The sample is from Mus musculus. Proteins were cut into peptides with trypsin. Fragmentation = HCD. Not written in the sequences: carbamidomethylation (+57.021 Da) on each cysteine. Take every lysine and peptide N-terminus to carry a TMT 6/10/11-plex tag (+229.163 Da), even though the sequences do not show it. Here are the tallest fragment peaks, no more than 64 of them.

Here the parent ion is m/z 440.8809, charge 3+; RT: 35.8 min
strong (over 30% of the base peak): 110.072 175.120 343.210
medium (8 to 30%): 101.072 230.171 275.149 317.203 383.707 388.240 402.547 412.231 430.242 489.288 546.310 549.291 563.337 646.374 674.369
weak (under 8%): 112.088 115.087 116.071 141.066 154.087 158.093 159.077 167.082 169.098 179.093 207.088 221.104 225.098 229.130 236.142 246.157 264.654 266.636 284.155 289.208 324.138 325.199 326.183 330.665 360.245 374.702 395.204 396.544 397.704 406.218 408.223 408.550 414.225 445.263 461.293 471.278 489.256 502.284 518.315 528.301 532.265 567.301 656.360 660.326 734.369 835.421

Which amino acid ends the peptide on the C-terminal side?
R, that is, arginine.

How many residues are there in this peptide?
10 residues long.

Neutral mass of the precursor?
Neutral mass: 1319.621 Da; formula: (m/z − 1.00728) × 3.

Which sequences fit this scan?
SATGQHS[Phospho]PAR - very strong

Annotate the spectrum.
110.072 -> Imm-H | 343.210 -> y(3) | 175.120 -> y(1) | 412.231 -> y(4)-H3PO4 | 546.310 -> b(4) | 674.369 -> b(5) | 489.288 -> b(3) | 388.240 -> b(2) | 549.291 -> y(5)-H3PO4 | 646.374 -> a(5) | 275.149 -> y(5)-H3PO4^2+ | 317.203 -> b(1) | 101.072 -> Imm-Q | 230.171 -> tag ion | 360.245 -> a(2) | 324.138 -> y(5)^2+ | 112.088 -> Imm-R-NH3 | 158.093 -> y(1)-NH3 | 471.278 -> b(3)-H2O | 326.183 -> y(3)-NH3 | 408.223 -> precursor-H3PO4^3+ | 461.293 -> a(3) | 289.208 -> a(1) | 518.315 -> a(4) | 397.704 -> b(6)-NH3^2+ | 246.157 -> y(2) | 528.301 -> b(4)-H2O | 734.369 -> y(7)-H3PO4 | 406.218 -> b(6)^2+ | 169.098 -> PA internal | 229.130 -> y(2)-NH3 | 489.256 -> b(8)-H3PO4^2+ | 325.199 -> y(3)-H2O | 656.360 -> b(5)-H2O | 159.077 -> TG internal | 835.421 -> y(8)-H3PO4 | 141.066 -> TG-H2O internal

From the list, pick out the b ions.
b1, b2, b3, b4, b5 and b6.

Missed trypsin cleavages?
No, none.

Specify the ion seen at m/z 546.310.
For m/z 546.310, the assignment is b(4): the first 4 residues (SATG), charge 1+.